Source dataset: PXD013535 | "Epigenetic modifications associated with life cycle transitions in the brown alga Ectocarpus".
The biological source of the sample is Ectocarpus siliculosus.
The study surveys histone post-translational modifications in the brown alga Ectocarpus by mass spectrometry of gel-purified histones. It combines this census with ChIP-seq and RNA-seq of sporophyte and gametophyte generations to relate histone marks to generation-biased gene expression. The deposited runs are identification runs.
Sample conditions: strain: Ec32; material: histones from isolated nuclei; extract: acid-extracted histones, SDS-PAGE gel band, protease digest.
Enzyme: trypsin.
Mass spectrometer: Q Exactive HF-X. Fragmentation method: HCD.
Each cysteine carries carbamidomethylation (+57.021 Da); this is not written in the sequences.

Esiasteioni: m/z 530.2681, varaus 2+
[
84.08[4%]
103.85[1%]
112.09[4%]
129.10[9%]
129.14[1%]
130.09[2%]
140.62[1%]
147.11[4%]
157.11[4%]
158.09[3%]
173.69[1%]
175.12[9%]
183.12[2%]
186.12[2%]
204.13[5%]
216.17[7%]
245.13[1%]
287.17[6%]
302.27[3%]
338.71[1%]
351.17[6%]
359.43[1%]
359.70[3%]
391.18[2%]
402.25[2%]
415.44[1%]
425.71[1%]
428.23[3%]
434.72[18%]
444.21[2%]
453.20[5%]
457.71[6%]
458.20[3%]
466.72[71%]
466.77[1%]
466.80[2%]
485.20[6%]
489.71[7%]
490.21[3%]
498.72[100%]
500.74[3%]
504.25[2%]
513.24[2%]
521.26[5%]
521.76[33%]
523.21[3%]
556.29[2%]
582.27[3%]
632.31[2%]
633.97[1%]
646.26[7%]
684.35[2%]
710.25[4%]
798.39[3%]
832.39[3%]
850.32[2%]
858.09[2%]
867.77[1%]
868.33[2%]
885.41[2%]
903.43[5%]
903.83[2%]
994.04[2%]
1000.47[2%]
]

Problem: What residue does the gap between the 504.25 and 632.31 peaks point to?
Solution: The peaks are 128.06 apart, matching glutamine (Q) with residue mass 128.06.

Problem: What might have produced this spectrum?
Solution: RAAEQQNSR
Probability correct: 99%

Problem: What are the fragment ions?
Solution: 112.09 [immonium R-NH3], 157.11 [y1-H2O], 158.09 [y1-NH3], 175.12 [y1], 245.13 [y2-NH3], 428.23 [b4], 504.25 [y4], 521.26 [prec-H2O++], 521.76 [prec-NH3++], 556.29 [b5], 632.31 [y5], 684.35 [b6], 798.39 [b7], 832.39 [y7], 885.41 [b8], 903.43 [y8]

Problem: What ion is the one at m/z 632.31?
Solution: m/z 632.31 is identified as y5, representing the last 5 residues (QQNSR), charge 1+.

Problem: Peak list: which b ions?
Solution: b4, b5, b6, b7 and b8.